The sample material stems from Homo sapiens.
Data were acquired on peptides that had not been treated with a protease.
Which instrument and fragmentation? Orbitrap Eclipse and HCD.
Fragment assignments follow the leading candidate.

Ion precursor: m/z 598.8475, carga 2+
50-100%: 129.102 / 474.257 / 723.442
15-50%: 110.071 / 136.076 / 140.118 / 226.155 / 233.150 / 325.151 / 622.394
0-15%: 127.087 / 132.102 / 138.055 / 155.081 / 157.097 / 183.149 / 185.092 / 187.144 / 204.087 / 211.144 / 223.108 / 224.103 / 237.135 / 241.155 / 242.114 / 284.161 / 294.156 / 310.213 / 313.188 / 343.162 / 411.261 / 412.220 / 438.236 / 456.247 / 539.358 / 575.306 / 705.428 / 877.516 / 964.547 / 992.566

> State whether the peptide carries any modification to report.
Modifications to report: none.

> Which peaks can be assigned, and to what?
132.102 y1 | 233.150 y2 | 474.257 y5 | 575.306 y6 | 185.092 b2 | 313.188 b3 | 622.394 b6 | 723.442 b7 | 877.516 b9 | 964.547 b10 | 456.247 y5-H2O | 705.428 b7-H2O | 157.097 a2 | 224.103 int. PGS-H2O | 242.114 int. PGS | 310.213 int. PLV | 343.162 int. TPGS | 411.261 int. PLVT

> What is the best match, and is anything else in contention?
SPKPLVTPGSTL
Confidence: 0.99

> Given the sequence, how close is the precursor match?
Theoretical m/z = 598.8479, thus error = -0.7 ppm.